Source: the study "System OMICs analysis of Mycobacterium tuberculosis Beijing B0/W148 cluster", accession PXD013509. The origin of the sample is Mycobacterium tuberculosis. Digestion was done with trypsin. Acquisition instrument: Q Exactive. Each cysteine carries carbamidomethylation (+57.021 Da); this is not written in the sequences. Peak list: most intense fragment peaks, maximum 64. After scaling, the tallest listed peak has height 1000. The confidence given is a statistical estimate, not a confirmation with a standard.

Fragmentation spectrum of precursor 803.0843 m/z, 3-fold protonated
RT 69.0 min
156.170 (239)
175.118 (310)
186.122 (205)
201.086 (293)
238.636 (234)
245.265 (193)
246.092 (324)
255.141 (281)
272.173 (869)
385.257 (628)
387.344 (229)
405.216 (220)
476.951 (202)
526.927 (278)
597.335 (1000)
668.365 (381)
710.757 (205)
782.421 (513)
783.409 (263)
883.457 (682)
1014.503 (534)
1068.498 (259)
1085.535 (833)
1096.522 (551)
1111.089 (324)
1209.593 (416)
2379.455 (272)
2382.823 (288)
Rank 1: VGVTGNPANTNALIAMTNAPDIPR
Probability correct: 90%
Molecular formula: C102H171N31O34S
Mass error: -0.6 ppm
From protein: Malate dehydrogenase (mdh, P9WK13)
Protein positions: 127-150
Species: Mycobacterium tuberculosis
Measured neutral mass: 2406.231 Da
Peak annotations:
175.118,y1
255.141,y2-NH3
272.173,y2
385.257,y3
597.335,y5
668.365,y6
782.421,y7
883.457,y8
1014.503,y9
1068.498,y10-NH3
1085.535,y10
1096.522,b12